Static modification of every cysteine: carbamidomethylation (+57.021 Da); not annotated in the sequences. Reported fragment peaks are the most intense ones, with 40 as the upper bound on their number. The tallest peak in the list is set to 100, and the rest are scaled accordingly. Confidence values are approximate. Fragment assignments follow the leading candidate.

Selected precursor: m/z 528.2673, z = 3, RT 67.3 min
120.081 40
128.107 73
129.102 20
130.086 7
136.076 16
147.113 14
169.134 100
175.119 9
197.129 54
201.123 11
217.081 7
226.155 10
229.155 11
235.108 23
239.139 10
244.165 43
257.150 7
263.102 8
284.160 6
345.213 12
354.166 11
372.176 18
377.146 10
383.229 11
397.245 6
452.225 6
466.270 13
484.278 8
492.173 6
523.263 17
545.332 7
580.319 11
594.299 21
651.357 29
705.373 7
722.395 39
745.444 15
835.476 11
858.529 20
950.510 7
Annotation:
147.113: y1
580.319: y4
651.357: y5
722.395: y6
835.476: y7
950.510: y8
257.150: b2
372.176: b3
129.102: y1-H2O
130.086: y1-NH3
705.373: y6-NH3
239.139: b2-H2O
354.166: b3-H2O
128.107: a1
229.155: a2
217.081: internal-TD
235.108: internal-DF-CO
263.102: internal-DF
377.146: internal-DFN
492.173: internal-DFND
120.081: immonium F
136.076: immonium Y
Proposed peptides:
1. (ac)-ITDFNDLAANYRK - 85%
Modified residues: acetylation on the N-terminus
Monoisotopic mass: 1581.7787 Da
Error: +0.9 ppm
Explained intensity: 51%
Bond coverage: 8 of 12
Protein's organism: Treponema denticola

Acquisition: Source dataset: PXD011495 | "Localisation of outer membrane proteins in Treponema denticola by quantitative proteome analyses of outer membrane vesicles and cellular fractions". The material is from Treponema denticola ATCC 35405. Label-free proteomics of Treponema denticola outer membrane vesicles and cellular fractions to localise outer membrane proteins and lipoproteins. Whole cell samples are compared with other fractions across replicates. Sample details: strain: ATCC 35405. The sample was digested using trypsin. Measured on Q Exactive.